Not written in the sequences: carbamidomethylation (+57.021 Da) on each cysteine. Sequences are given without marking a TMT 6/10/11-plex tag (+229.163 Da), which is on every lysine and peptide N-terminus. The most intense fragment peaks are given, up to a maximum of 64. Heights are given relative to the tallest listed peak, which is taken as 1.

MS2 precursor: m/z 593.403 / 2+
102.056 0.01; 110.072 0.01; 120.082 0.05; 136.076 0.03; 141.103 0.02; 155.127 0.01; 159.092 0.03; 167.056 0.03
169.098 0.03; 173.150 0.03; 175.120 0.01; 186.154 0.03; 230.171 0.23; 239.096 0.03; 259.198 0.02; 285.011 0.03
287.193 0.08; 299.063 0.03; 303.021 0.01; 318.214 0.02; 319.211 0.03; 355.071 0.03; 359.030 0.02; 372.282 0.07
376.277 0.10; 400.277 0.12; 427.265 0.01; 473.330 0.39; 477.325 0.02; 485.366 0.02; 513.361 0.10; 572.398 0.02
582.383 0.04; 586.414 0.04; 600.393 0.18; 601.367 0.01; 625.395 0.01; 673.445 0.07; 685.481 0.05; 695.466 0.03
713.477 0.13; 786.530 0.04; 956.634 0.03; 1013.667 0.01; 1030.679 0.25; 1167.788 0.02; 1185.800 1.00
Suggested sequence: GLLSLPK (98%)
Matched intensity: 76%
Protein match: Electron transfer flavoprotein-ubiquinone oxidoreductase (fixC, Q0KC07)
Protein positions: 318-324
Protein's organism: Cupriavidus necator
Specificity: one end was not made by the enzyme
Order not shown by the fragments: none
Fragment annotation: whole tag at 230.17 | a1 at 259.20 | b1 at 287.19 | a2 at 372.28 | y1 at 376.28 | b2 at 400.28 | y2 at 473.33 | a3 at 485.37 | b3 at 513.36 | a4 at 572.40 | b4-H2O at 582.38 | y3 at 586.41 | b4 at 600.39 | y4 at 673.45 | a5 at 685.48 | b5-H2O at 695.47 | b5 at 713.48 | y5 at 786.53 | precursor at 1185.80

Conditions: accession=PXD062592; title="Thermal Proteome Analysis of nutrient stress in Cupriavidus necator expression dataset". The sample was obtained from Cupriavidus necator H16. Conditions of this sample: strain: H16; material: cells. Digestion was done with trypsin. Acquisition was done on Q Exactive. Fragment m/z values are singly charged equivalents where a charge could be assigned, and as recorded otherwise.